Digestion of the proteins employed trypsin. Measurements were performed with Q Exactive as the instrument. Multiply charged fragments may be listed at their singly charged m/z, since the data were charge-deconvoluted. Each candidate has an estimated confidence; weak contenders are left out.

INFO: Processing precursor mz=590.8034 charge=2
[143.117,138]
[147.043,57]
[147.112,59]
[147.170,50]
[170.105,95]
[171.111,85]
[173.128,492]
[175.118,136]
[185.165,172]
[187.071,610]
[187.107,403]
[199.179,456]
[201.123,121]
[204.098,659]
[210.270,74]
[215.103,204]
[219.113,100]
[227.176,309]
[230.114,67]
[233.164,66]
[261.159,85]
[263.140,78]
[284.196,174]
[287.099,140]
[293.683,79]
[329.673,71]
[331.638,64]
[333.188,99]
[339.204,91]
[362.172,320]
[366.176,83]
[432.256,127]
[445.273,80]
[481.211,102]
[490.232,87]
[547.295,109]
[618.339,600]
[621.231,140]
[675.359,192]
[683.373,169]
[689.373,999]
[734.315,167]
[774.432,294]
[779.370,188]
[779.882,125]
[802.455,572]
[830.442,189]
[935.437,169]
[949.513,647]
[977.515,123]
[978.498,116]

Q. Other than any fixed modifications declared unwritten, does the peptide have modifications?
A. The answer is no.

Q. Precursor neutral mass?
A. Subtract 1.00728 from the m/z and multiply the result by 2: 1179.592 Da.

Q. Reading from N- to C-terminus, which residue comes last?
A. Asparagine, symbol N.

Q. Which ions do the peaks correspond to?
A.
187.071 → y2-NH3
199.179 → a2
204.098 → y2
227.176 → b2
284.196 → b3
287.099 → internal-NGD
481.211 → y4-NH3
683.373 → b7
830.442 → b8
949.513 → a9
977.515 → b9

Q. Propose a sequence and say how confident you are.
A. IIGINGDFFAN
Match probability: 0.99

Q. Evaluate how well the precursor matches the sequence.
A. A theoretical m/z of 590.8035 puts the error at -0.1 ppm.

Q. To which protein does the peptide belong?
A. T-complex protein 1 subunit alpha (TCP1, P17987), residues 160 to 170.